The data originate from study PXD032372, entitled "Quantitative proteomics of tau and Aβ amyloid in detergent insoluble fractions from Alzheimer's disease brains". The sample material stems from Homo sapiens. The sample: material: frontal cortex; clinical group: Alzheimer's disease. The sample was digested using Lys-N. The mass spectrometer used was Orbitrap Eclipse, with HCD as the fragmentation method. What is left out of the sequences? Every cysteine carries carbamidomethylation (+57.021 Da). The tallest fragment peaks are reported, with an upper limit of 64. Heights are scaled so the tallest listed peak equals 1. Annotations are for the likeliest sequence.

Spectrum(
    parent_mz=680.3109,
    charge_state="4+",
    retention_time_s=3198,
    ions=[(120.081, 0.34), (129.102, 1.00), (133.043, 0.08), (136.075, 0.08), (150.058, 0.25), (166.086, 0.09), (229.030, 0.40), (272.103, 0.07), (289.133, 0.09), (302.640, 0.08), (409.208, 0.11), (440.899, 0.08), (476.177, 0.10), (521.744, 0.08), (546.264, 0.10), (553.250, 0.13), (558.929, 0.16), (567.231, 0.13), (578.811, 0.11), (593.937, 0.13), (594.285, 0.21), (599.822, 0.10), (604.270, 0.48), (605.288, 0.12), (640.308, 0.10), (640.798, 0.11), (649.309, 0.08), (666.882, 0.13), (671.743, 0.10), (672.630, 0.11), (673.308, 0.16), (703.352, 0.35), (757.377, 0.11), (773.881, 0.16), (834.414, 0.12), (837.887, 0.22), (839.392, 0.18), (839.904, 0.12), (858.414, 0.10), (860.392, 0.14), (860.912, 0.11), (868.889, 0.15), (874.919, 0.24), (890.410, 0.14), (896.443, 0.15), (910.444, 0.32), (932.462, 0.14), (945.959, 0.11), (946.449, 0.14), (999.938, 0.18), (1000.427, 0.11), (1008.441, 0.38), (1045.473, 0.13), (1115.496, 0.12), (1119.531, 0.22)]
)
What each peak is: [(120.08, "imm F"), (133.04, "imm C(cam)"), (166.09, "y(1)"), (272.10, "b(2)-NH3"), (289.13, "b(2)"), (302.64, "b(5)^2+"), (409.21, "y(3)"), (476.18, "internal-CTVD"), (546.26, "y(4)"), (558.93, "y(14)^3+"), (604.27, "b(5)"), (672.63, "y(17)^3+"), (703.35, "b(6)"), (757.38, "b(13)^2+"), (837.89, "y(14)^2+"), (860.39, "y(7)"), (999.94, "y(17)-NH3^2+"), (1008.44, "y(17)^2+"), (1045.47, "y(9)"), (1115.50, "y(19)^2+")]
Sequences that fit: {"KCTVDVPEDLREACANENAHKDF": "99%"}
Precursor mass error: -1.1 ppm
Source protein: RNA-binding protein FXR1 (FXR1, P51114)
Species: Homo sapiens
Measured neutral mass: 2717.214 Da
Order not fixed by the main ion series: K1-C2, T3-V4, P7-D9, L10-A13, A15-N16, E17-A19, K21-D22